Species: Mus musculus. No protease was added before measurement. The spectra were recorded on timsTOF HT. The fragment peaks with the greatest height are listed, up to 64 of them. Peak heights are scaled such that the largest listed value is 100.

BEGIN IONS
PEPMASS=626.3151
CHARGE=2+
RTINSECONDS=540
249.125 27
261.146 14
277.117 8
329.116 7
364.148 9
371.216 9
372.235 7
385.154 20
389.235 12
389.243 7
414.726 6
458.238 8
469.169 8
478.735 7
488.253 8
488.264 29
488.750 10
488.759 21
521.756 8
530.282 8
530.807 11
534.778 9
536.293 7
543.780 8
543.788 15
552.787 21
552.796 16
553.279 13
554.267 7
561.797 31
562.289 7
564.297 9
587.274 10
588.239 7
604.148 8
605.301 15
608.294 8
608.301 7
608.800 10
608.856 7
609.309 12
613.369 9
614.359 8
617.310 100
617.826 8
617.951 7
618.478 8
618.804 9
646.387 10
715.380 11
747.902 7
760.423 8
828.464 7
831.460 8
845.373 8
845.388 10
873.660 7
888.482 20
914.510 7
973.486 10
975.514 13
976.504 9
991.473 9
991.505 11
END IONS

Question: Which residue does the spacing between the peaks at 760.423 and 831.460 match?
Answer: That is a gap of 71.037, so it matches alanine (A) (residue mass 71.037).

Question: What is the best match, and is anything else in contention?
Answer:
#1 EFSGANKEKLE, probability 99%

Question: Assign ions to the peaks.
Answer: 249.125 (a2) | 261.146 (y2) | 277.117 (b2) | 364.148 (b3) | 389.243 (y3) | 488.264 (y9(2+)) | 543.780 (b10-H2O(2+)) | 552.787 (b10(2+)) | 553.279 (y10-NH3(2+)) | 561.797 (y10(2+)) | 588.239 (b6-H2O) | 617.310 (p-H2O(2+)) | 646.387 (y5) | 760.423 (y6) | 831.460 (y7) | 845.373 (b8-H2O) | 888.482 (y8) | 973.486 (b9-H2O) | 975.514 (y9) | 991.473 (b9)

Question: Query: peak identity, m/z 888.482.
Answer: It is y8 at m/z 888.482: the last 8 residues (GANKEKLE), charge 1+.

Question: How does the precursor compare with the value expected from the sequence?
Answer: We calculate m/z 626.3144, so the error is +1.1 ppm.

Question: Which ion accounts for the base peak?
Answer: m/z: 617.310 | Ion: p-H2O(2+) | Description: the whole peptide after loss of water